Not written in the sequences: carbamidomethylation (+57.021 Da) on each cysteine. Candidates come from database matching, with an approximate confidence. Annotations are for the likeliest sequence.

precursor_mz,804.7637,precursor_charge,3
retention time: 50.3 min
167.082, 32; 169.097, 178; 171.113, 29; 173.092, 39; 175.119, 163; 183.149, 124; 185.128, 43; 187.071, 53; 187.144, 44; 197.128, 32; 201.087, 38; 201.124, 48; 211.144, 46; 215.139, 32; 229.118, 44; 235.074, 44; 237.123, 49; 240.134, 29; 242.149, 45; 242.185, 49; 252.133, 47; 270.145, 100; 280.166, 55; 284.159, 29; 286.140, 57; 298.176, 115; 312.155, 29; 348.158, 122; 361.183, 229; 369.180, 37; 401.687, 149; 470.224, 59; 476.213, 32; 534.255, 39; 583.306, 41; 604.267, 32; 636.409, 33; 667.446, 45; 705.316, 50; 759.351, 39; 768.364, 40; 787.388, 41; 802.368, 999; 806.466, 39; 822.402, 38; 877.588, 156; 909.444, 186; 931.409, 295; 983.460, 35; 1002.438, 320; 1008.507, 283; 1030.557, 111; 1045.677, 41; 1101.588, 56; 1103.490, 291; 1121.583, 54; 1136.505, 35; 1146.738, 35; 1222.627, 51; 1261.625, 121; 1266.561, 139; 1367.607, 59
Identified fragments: 175.119 y1; 361.183 y3; 476.213 y4; 604.267 y5; 705.316 y6; 802.368 y7; 401.687 y7^2; 931.409 y8; 1002.438 y9; 1103.490 y10; 1266.561 y11; 1367.607 y12; 242.185 b2; 667.446 b6; 877.588 b8; 1045.677 b10; 1146.738 b11; 759.351 y14-H2O^2; 169.097 internal-PA; 173.092 internal-AT; 183.149 internal-LP-CO; 187.071 internal-GE; 201.087 internal-AE; 201.124 internal-SL; 211.144 internal-LP; 252.133 internal-PAT-H2O; 270.145 internal-PAT; 280.166 internal-PSL-H2O; 298.176 internal-PSL; 534.255 internal-PATYT
Best match: LKKPSLPLPATYTAEPTQDGER
ID confidence: almost certain, 99%
PTMs: none | Formula: C107H174N28O35 | Calculated monoisotopic mass: 2411.2696 Da | Share of listed intensity explained: 68% | Bonds covered: 14 of 21 | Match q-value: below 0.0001 | Protein match: Peptidase, M16B family member (MXAN_7497, Q1CVH3) | Organism: Myxococcus xanthus

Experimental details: Source organism: Myxococcus xanthus DK 1622. Experimental condition: strain: DK1622 derivative. The sample was digested using trypsin. The mass spectrometer was Q Exactive.